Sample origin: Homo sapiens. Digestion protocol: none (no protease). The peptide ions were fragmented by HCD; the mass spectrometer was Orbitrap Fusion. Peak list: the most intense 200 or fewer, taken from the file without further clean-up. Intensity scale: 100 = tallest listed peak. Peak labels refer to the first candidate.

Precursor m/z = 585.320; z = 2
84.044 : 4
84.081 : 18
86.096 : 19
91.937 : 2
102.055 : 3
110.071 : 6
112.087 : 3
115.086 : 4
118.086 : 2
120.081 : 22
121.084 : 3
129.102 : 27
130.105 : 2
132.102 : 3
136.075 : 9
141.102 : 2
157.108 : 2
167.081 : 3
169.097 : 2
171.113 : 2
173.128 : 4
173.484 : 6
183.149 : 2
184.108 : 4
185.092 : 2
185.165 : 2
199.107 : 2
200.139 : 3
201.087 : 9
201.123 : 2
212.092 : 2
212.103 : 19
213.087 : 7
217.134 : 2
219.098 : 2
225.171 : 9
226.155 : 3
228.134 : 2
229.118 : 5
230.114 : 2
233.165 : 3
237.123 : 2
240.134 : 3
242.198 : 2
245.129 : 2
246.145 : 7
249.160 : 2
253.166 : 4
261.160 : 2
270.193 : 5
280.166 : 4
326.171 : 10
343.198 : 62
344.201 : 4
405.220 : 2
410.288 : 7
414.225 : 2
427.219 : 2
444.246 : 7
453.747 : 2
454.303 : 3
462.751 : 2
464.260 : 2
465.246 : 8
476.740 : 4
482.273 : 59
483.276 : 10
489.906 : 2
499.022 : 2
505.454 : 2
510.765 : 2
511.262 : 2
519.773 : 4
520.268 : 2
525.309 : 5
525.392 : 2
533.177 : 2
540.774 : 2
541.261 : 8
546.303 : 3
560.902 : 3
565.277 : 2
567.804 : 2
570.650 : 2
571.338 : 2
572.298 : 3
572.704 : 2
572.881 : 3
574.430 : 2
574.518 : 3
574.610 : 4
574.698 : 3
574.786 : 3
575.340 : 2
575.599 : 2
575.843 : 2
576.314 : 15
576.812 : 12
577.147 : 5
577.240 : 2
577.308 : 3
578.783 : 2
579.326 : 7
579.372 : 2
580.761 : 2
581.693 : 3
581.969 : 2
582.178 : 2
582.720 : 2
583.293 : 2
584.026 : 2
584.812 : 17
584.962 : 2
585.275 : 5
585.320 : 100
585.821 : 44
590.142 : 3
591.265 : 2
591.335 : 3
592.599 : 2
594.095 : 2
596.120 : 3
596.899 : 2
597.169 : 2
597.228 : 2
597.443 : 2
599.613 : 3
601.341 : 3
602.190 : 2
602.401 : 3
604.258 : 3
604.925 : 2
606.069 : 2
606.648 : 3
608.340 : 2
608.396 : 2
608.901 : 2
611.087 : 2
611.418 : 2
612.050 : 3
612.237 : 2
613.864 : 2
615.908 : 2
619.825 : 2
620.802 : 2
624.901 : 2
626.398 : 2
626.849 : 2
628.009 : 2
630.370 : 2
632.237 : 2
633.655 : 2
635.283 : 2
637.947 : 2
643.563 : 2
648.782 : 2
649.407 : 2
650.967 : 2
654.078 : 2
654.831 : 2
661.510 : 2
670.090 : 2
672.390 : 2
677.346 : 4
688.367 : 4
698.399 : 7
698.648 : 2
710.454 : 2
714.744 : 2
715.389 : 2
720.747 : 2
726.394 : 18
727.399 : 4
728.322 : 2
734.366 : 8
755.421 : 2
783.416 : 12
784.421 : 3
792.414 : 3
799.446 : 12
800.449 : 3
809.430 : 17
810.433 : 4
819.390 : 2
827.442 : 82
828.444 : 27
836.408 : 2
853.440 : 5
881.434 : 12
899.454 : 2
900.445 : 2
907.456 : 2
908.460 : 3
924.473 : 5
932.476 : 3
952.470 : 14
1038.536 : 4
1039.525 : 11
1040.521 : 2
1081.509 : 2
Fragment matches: imm(L/I) 86.096 | imm(R-NH3) 112.087 | imm(F) 120.081 | imm(F)+i 121.084 | y1 132.102 | int(TP-CO) 171.113 | int(PN-CO) 184.108 | int(PD-CO) 185.092 | int(TP) 199.107 | int(PN) 212.103 | int(PD) 213.087 | int(PF-CO) 217.134 | y2-H2O 228.134 | y2-NH3 229.118 | a2 242.198 | int(PF) 245.129 | y2 246.145 | b2-NH3 253.166 | b2 270.193 | y3-NH3 326.171 | y3 343.198 | y3+i 344.201 | b7-H2O^2 405.220 | b7^2 414.225 | y4-NH3 427.219 | y4 444.246 | b8-H2O^2 453.747 | b8^2 462.751 | b4-H2O 464.260 | b4-NH3 465.246 | b4 482.273 | b4+i 483.276 | b9-H2O^2 510.765 | b9-H2O^2+i 511.262 | b9^2 519.773 | parent-H2O^2 576.314 | parent-H2O^2+i 576.812 | b5 579.326 | parent^2 585.320 | parent^2+i 585.821 | y6 688.367 | a6 698.399 | b6 726.394 | b6+i 727.399 | a7 799.446 | a7+i 800.449 | b7-H2O 809.430 | b7-H2O+i 810.433 | b7 827.442 | b7+i 828.444 | y8 900.445 | b9 1038.536
Peptide matches:
#1 RLPDPFTPNL 99%
PTMs: none
Backbone bonds with an ion: 7 of 9
Protein match: CCR4-NOT transcription complex subunit 1 (CNOT1, A5YKK6)
Protein positions: 2141-2150
Observed mass: 1168.625 Da